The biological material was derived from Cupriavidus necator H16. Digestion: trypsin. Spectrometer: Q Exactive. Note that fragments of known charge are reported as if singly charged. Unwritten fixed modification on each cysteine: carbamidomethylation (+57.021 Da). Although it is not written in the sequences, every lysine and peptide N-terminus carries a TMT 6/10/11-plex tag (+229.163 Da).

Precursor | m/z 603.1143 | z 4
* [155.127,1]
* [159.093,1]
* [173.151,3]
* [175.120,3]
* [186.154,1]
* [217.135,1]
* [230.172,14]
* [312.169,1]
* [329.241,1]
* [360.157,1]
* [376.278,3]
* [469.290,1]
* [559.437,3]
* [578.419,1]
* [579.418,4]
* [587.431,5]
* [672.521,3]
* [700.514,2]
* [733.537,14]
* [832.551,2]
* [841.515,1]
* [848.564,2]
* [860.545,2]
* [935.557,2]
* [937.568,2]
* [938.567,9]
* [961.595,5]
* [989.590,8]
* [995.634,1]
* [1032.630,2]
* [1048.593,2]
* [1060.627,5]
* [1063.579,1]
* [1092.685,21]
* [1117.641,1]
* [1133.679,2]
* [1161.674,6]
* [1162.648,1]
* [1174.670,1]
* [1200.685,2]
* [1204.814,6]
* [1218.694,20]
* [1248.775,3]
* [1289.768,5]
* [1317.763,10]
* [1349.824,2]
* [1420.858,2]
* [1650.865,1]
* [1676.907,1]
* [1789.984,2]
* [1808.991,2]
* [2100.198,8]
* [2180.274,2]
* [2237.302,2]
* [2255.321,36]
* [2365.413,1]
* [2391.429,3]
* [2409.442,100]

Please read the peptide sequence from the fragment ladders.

The precursor at m/z 603.1143 with charge 4+ has a neutral mass of 2408.428 Da.

Start at 19.018 (water plus a proton) and follow the y series from the C-terminus:
y1 376.278: +357.260 = K(+229.16)
y2 733.537: +357.259 = K(+229.16)
y3 848.564: +115.027 = D
y4 995.634: +147.070 = F
y5 1092.685: +97.051 = P
y(n) 1248.775: +156.090 = possibly R, or G + V (order not shown)
y(n) 1349.824: +101.049 = T
y(n) 1420.858: +71.034 = A
MH+ exceeds the last y ion by 988.58, corresponding to an unassigned stretch

b ladder from the N-terminus, baseline proton = 1.007:
b1 587.431: +586.424 = K(+229.16) with the terminal +229.16
b2 700.514: +113.083 = L/I
b3 860.545: +160.031 = C(+57.02)
b4 989.590: +129.045 = E
b5 1060.627: +71.037 = A
b6 1161.674: +101.047 = T
b7 1218.694: +57.020 = G
b8 1317.763: +99.069 = V
b(n) 1676.907: +359.144 = an unassigned stretch
Final b -> MH+ less water: 714.52 = possibly K(+229.16) + K(+229.16)

Answer: the peptide is KICEATGVPFDKK, with calculated mass 2408.427 Da. The steps do not tell L from I, so the letters chosen there are not shown by the ladders.

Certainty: high
Labelled peaks: 230.172 [cleaved tag], 360.157 [internal PFD], 376.278 [y1], 559.437 [a1], 587.431 [b1], 672.521 [a2], 700.514 [b2], 733.537 [y2], 832.551 [a3], 848.564 [y3], 860.545 [b3], 961.595 [a4], 989.590 [b4], 995.634 [y4], 1032.630 [a5], 1060.627 [b5], 1092.685 [y5], 1133.679 [a6], 1161.674 [b6], 1200.685 [b7-H2O], 1218.694 [b7], 1248.775 [y7], 1289.768 [a8], 1317.763 [b8], 1349.824 [y8], 1420.858 [y9], 1676.907 [b11], 2409.442 [precursor]